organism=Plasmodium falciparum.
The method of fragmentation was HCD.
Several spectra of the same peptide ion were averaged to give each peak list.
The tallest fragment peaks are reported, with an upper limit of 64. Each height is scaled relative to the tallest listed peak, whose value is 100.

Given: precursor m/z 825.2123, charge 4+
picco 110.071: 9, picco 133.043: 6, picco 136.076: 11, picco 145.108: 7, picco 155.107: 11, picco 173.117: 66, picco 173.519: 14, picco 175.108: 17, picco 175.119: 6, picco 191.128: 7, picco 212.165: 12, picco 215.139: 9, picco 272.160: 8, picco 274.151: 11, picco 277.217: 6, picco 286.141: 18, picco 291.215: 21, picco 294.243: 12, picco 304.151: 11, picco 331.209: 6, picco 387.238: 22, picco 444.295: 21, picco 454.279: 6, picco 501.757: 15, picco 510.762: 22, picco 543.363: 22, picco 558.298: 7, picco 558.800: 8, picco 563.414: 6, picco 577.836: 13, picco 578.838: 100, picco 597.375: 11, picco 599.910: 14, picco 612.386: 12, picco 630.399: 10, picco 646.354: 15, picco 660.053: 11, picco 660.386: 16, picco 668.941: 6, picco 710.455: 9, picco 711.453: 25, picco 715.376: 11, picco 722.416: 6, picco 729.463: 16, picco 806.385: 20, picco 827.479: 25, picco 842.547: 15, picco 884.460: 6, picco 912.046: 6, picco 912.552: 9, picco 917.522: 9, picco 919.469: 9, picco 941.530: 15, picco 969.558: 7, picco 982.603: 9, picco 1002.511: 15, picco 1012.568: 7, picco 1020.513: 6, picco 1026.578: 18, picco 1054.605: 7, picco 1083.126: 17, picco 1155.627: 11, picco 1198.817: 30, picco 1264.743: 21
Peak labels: y1 (291.215), y2 (563.414), y8 (1198.817), y8^2 (599.910), y13^2 (912.046), y14^2 (969.558), y15^2 (1026.578), y16^2 (1083.126), y16^3 (722.416), b3 (444.295), b5 (646.354), b6 (806.385), b7 (919.469), b8 (1020.513), b8-H2O (1002.511), immonium H (110.071), immonium C(cam) (133.043), intact tag (145.108), y13^2+i (912.552)
Candidates:
1) (itraq4)-IVSSDC(cam)ITILNDMEINHPVVNILK(itraq4)K(itraq4) (0.99)
Bonds covered: 12 of 24 | Stretches of unproven order: I1-S3, S4-D5, M13-H17, P18-L23